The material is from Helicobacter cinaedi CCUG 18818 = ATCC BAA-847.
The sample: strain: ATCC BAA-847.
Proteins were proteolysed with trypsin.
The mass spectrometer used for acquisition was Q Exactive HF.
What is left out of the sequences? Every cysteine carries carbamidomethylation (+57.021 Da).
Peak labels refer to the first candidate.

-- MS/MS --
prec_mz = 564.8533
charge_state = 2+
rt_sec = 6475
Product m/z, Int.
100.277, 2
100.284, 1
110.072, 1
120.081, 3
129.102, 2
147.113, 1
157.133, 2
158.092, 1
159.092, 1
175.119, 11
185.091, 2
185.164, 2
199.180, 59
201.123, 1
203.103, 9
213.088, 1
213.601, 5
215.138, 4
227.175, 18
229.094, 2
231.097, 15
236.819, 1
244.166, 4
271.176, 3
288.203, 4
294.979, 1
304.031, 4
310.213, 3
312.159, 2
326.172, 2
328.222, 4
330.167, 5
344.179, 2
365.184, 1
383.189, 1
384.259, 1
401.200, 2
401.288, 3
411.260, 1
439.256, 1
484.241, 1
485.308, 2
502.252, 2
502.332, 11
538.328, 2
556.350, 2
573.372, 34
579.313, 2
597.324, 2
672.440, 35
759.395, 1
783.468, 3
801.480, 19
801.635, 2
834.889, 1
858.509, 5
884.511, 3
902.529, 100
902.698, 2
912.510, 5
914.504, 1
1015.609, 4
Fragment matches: {"902.529": "y8", "199.180": "a2", "672.440": "y6", "573.372": "y5", "801.480": "y7", "227.175": "b2", "231.097": "int TE", "502.332": "y4", "175.119": "y1", "203.103": "int TE-CO", "330.167": "int TEV", "328.222": "b3", "1015.609": "y9", "288.203": "y2", "215.138": "int IT", "310.213": "b3-H2O", "884.511": "y8-H2O", "401.288": "y3", "271.176": "y2-NH3", "783.468": "y7-H2O", "344.179": "int ITE", "401.200": "int TEVA", "326.172": "int ITE-H2O", "485.308": "y4-NH3", "538.328": "b5-H2O", "439.256": "b4-H2O", "384.259": "y3-NH3", "213.088": "int TE-H2O", "158.092": "y1-NH3"}
Candidate peptides:
* LITEVATLLR [firm]
Modifications: none
Elemental formula: C51H93N13O15
Calculated monoisotopic mass: 1127.6914 Da
Mass error: +0.6 ppm
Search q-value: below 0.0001
Protein: Large ribosomal subunit protein uL13 (rplM, A0AAI8QGS1)
Residues: 29-38
Protein's organism: Helicobacter cinaedi